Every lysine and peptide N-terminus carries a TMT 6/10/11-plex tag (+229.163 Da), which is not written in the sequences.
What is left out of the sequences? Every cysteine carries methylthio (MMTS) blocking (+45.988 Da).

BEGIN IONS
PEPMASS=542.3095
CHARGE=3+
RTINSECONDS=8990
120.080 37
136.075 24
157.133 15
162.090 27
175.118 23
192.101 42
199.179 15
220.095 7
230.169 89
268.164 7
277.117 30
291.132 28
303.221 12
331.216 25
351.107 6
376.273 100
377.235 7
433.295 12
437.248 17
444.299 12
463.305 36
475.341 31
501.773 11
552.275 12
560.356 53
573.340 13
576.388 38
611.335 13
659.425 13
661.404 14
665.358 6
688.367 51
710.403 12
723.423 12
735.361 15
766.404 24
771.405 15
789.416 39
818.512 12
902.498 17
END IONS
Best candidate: TIEDTLM[+15.9949]TVK
Conf.: almost certain, 99%
Other contenders: nothing close
Explained intensity: 48%; Backbone bonds with an ion: 9 of 9; Observed mass: 1623.907 Da; Order not fixed by the main ion series: none
Identified fragments: tag ion (230.17), a1 (303.22), b1 (331.22), y1 (376.27), b2 (444.30), y2 (475.34), b3 (573.34), y3 (576.39), y4-CH4SO (659.43), b4 (688.37), y4 (723.42), b5-H2O (771.41), b5 (789.42), b6 (902.50)

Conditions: The study covers Mus musculus and Rattus norvegicus. Protease: trypsin. The mass spectrometer used for acquisition was Q Exactive HF.